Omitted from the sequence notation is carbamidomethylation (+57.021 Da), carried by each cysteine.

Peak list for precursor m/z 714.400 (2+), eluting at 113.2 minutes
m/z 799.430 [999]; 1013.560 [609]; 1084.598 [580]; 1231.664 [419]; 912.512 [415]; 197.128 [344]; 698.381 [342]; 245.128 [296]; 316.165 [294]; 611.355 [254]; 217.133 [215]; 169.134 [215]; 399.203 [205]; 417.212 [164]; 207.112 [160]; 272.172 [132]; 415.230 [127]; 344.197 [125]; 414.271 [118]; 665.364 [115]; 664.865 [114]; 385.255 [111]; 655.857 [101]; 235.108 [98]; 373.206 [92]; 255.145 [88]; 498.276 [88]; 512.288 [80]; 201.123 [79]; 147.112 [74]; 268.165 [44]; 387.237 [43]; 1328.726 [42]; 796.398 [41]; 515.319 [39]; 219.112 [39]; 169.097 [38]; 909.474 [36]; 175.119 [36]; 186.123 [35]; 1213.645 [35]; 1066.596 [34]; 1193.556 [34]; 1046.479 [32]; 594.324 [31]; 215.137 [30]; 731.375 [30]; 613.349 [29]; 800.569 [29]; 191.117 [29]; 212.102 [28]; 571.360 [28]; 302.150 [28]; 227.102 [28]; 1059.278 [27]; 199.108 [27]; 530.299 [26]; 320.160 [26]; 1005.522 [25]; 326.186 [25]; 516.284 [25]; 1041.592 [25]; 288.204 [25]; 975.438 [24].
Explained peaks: y1 (175.119) | y2 (272.172) | y3 (385.255) | y5 (611.355) | y6 (698.381) | y7 (799.430) | y8 (912.512) | y9 (1013.560) | y10 (1084.598) | y11 (1231.664) | y12 (1328.726) | y12^2 (664.865) | b2 (197.128) | b3 (344.197) | b4 (415.230) | b5 (516.284) | y2-17 (255.145) | y5-17 (594.324) | y10-18 (1066.596) | y11-18 (1213.645) | y12-18^2 (655.857) | b3-18 (326.186) | b5-18 (498.276) | a2 (169.134) | a4 (387.237) | internal FA-28 (191.117) | internal PE-28 (199.108) | internal TI (215.137) | internal PF-28 (217.133) | internal FA (219.112) | internal PE (227.102) | internal PF (245.128) | internal FAT-18 (302.150) | internal PFA (316.165) | internal FAT (320.160) | internal PFAT (417.212) | internal PFATI (530.299) | y12^2+i (665.364)
Suggested sequence: VPFATITSPELPR
Reliability: 0.99
Monoisotopic mass: 1426.7820 Da
Intensity explained: 82%
Backbone bonds with an ion: 11 of 12
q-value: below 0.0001
Measured neutral mass: 1426.785 Da
Order not fixed by the main ion series: P9-E10

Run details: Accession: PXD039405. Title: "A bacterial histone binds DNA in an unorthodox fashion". Proteins were digested with trypsin. Ion dissociation was performed by HCD.